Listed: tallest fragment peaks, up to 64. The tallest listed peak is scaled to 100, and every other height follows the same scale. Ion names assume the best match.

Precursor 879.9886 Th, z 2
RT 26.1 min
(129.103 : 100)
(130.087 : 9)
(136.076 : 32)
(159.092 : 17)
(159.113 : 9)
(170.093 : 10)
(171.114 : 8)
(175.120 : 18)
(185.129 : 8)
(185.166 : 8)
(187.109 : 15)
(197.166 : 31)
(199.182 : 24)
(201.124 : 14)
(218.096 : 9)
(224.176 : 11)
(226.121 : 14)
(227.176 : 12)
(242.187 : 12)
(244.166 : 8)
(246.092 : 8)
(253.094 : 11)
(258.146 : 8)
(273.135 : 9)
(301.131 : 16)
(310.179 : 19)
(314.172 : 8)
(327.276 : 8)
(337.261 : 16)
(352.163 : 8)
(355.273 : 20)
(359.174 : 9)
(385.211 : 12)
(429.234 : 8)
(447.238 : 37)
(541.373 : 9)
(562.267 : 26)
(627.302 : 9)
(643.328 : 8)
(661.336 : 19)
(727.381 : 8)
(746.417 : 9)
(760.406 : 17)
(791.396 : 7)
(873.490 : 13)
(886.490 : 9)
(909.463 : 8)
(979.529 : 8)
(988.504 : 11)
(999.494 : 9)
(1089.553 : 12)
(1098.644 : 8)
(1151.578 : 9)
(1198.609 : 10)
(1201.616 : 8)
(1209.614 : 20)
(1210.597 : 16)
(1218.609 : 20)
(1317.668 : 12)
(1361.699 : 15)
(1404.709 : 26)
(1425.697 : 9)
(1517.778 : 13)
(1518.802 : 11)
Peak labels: 310.179 = y2 +YK, 447.238 = y3 +H, 562.267 = y4 +D, 661.336 = y5 +V, 760.406 = y6 +V, 873.490 = y7 +I, 988.504 = y8 +D, 1089.553 = y9 +T, 1218.609 = y10 +E, 1317.668 = y11 +V, 1404.709 = y12 +S, 1517.778 = y13 +I, 242.187 = b2 +KL, 355.273 = b3 +I, 541.373 = b5 +SV, 886.490 = b8 +ETD, 1098.644 = b10 +IV, 129.103 = y1-H2O, 130.087 = y1-NH3, 643.328 = y5-H2O, 224.176 = b2-H2O, 337.261 = b3-H2O, 327.276 = a3, 314.172 = int VVD, 352.163 = int VDH, 429.234 = int ISVE, 136.076 = immonium Y
Hits:
  KLISVETDIVVDHYK: confident, 99%
Precursor mass error: +3.6 ppm | Bonds covered: 12 of 14 | Protein match: Heat shock protein 75 kDa, mitochondrial (TRAP1, Q12931) | Taxon: Homo sapiens | Measured neutral mass: 1757.963 Da | Order not fixed by the main ion series: K1-L2, Y14-K15

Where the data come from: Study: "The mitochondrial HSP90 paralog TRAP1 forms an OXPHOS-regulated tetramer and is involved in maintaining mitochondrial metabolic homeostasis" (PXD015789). Taxon: Homo sapiens. Recorded for this sample: strain: HEK293T; material: mitochondrial lysate pull-down; treatment: bait: TRAP1 wild type. Protease: trypsin. Instrument: Q Exactive; fragmentation: HCD.